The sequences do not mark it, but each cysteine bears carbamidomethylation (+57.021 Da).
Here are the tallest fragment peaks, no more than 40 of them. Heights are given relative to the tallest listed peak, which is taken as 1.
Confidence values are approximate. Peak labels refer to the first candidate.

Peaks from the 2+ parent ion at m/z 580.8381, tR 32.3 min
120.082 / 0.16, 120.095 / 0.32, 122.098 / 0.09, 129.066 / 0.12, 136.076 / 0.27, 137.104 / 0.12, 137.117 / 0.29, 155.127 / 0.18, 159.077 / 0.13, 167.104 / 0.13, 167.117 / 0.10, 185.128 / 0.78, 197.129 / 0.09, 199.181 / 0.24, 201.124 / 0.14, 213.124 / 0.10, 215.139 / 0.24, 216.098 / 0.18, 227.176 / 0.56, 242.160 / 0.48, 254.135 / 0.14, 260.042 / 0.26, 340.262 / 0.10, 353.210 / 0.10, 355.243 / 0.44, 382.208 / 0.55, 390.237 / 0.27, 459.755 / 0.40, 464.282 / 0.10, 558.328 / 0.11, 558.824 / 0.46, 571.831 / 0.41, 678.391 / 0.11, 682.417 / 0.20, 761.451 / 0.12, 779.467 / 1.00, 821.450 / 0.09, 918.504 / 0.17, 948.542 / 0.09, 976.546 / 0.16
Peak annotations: [(185.128, "y1 +R[Label:13C(6)15N(4)]"), (682.417, "y6"), (779.467, "y7 +P"), (390.237, "y7^2+"), (216.098, "b2 +TN"), (382.208, "b3 +R[Label:13C(6)15N(4)]"), (976.546, "b9"), (167.117, "y1-H2O"), (761.451, "y7-H2O"), (464.282, "y8-H2O^2+"), (571.831, "p-H2O^2+")]
Proposed sequence: TNR[Label:13C(6)15N(4)]PPLSLSR[Label:13C(6)15N(4)] (possible)

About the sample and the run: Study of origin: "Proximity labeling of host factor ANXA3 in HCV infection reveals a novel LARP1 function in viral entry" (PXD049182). Experimental condition: organism: Homo sapiens; hepatitis C virus; strain: Huh7.5; material: cell lysate streptavidin pull-down; extract: biotinylated proteins, streptavidin enrichment, in-gel trypsin digest. Proteins were cut into peptides with trypsin. Spectra were recorded on Q Exactive using HCD fragmentation.